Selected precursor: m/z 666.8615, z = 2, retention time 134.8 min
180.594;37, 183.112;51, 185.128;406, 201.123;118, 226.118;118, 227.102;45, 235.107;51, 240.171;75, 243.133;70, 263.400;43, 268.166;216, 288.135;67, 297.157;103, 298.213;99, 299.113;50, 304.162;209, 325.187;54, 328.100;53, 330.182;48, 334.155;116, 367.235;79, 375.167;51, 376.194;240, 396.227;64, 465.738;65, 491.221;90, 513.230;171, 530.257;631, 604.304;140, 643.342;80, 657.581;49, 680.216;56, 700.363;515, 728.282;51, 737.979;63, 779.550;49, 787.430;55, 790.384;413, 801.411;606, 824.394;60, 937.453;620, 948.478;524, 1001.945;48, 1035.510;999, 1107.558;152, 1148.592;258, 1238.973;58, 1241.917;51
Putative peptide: ALLSFTGIPEER
Reliability: almost certain
Formula: C60H97N15O19
Theoretical neutral mass: 1331.7085 Da
Mass error: -0.1 ppm
Bonds covered: 8 of 11
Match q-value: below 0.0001
Protein match: Hydrogenase, methyl-violgen-reducing type, delta subunit (mvhD, Q8KD10)
Position in protein: 91-102
Species: Chlorobaculum tepidum
Residues the ladder does not order: A1-L2, P9-E10, E11-R12
Annotated peaks:
y9	1035.510
y4	530.257
y7	801.411
y8	948.478
y6	700.363
b2	185.128
y10	1148.592
internal GIP	268.166
y2	304.162
y4-NH3	513.230
internal LS	201.123
b3	298.213
y5	643.342
b4-H2O	367.235
y8-H2O++	465.738
internal LS-H2O	183.112
internal SF	235.107
internal PE	227.102

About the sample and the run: The sample was obtained from Chlorobaculum tepidum TLS. The proteins were cleaved with trypsin. Ion dissociation was performed by HCD.